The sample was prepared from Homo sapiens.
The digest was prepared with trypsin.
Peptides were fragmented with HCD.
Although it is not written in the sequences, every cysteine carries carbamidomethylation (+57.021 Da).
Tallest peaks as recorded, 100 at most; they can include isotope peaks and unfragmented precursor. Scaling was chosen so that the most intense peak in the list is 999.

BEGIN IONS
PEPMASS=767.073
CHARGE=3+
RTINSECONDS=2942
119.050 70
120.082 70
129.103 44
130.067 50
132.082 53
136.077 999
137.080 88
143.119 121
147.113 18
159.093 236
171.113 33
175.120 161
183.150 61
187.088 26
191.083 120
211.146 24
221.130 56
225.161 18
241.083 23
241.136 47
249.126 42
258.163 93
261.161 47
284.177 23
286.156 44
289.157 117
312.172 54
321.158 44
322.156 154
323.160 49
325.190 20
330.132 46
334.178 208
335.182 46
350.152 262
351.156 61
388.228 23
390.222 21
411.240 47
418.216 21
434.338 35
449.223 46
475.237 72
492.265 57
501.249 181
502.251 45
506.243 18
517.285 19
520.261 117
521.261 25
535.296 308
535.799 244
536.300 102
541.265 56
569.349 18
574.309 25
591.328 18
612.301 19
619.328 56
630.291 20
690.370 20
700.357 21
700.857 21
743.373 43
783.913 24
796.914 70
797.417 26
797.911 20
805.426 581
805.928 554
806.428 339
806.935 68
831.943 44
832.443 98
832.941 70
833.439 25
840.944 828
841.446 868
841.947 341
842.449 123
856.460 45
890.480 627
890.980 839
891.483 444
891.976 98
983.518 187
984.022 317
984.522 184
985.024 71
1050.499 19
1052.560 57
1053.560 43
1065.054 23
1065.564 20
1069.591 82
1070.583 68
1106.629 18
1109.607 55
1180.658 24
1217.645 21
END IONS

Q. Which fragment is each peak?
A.
y1	175.120
y3	501.249
y4	630.291
y5	743.373
y6	856.460
y8	1069.591
y8(2+)	535.296
y11(2+)	700.357
y13(2+)	805.426
y14(2+)	840.944
y15(2+)	890.480
y16(2+)	983.518
y17(2+)	1065.054
b2	171.113
b3	334.178
b4	520.261
b5	619.328
b6	690.370
y2-NH3	321.158
y8-NH3	1052.560
y13-NH3(2+)	796.914
y14-H2O(2+)	831.943
b16-H2O(2+)	890.980
a2	143.119
a4	492.265
int PL-CO	183.150
int PL	211.146
int WV-CO	258.163
int WV	286.156
int YW-CO	322.156
int PLN	325.190
int YW	350.152
int YWV	449.223
int PLNTD	541.265
imm Y	136.077
imm W	159.093
imm Y M+1	137.080
int YW-CO M+1	323.160
b3 M+1	335.182
int YW M+1	351.156
y3 M+1	502.251
b4 M+1	521.261
y8(2+) M+1	535.799
y8(2+) M+2	536.300
y11(2+) M+1	700.857
y13-NH3(2+) M+1	797.417
y13-NH3(2+) M+2	797.911
y13(2+) M+1	805.928
y13(2+) M+2	806.428
y13(2+) M+3	806.935
y14(2+) M+1	841.446
y14(2+) M+2	841.947
y14(2+) M+3	842.449
b16-H2O(2+) M+1	891.483
b16-H2O(2+) M+2	891.976
y16(2+) M+1	984.022
y16(2+) M+2	984.522
y16(2+) M+3	985.024
y8-NH3 M+1	1053.560
y17(2+) M+1	1065.564

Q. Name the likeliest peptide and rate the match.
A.
* GLYWVAPLNTDGRLLEYYR (almost certain, 99%)

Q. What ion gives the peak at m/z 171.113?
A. What appears at m/z 171.113 is b2, namely the first 2 residues (GL), charge 1+.

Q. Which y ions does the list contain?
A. y1, y3, y4, y5, y6, y8, y11, y13, y14, y15, y16 and y17.

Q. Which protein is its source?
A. Olfactomedin-4 (OLFM4, Q6UX06), residues 286 to 304.